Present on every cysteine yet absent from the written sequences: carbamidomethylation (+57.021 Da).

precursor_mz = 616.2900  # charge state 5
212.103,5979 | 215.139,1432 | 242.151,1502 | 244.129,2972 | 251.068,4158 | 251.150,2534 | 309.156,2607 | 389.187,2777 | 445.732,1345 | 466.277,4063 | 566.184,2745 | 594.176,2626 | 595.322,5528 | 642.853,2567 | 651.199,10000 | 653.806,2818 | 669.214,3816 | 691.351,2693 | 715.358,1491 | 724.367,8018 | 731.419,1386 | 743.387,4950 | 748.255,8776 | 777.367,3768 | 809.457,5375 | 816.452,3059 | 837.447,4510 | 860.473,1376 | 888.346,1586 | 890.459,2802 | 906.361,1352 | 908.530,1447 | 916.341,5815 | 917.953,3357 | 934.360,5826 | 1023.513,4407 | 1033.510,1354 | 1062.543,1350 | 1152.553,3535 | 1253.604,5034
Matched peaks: 466.277 = y3 +YKR, 595.322 = y4 +E, 724.367 = y5 +E, 837.447 = y6 +L, 1023.513 = y8 +GE, 1152.553 = y9 +E, 1253.604 = y10 +T, 917.953 = y15(2+), 669.214 = b6, 934.360 = b9 +PPA, 594.176 = b5-H2O, 651.199 = b6-H2O, 748.255 = b7-H2O, 916.341 = b9-H2O, 906.361 = a9, 212.103 = internal PN, 215.139 = internal LT, 251.150 = internal HL, 309.156 = internal PPN
Likeliest peptide: EDDDHGPPAPPNPFSHLTEGELEEYKR picked at isotope +1, 85%; or something else, 15%
Modified residues: none; Molecular formula: C134H194N36O48; Share of listed intensity explained: 63%; Cleavages seen: 10 of 26; Measured neutral mass: 3076.414 Da (M+1 peak)

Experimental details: Taxonomy: Homo sapiens. Conditions of this sample: material: colon mucosa biopsy (sigmoid); clinical group: ulcerative colitis (non-inflamed tissue); method: nanoLC C18, Q Exactive Plus, positive DDA, label-free. Acquired with HCD fragmentation.